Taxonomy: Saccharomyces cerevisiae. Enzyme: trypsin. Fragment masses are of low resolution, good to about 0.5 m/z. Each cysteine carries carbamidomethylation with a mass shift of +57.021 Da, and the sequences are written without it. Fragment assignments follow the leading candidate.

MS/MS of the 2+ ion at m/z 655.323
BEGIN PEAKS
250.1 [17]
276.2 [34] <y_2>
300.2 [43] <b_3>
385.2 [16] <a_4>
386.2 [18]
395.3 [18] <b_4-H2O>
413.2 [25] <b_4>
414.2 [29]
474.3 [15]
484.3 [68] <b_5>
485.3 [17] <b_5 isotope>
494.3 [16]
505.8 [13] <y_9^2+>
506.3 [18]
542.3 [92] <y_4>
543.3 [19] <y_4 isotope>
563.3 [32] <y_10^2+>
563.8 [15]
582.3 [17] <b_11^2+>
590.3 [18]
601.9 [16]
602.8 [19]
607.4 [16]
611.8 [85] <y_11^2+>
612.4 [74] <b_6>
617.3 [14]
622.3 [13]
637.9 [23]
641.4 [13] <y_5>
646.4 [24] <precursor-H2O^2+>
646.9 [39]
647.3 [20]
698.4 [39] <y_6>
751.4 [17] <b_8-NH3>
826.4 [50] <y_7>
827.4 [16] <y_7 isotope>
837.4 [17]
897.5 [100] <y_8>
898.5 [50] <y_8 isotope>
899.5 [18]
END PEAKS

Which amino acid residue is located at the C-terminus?
Lysine (K).

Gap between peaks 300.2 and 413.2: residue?
Gap 113.0: leucine or isoleucine (L/I), residue mass 113.1.

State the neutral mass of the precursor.
M = (m/z − 1.00728) × 2 = 1308.631 Da.

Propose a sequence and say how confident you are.
  SPDIAQGVHEEK (99%)

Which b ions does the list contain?
b3, b4, b5, b6 and b11.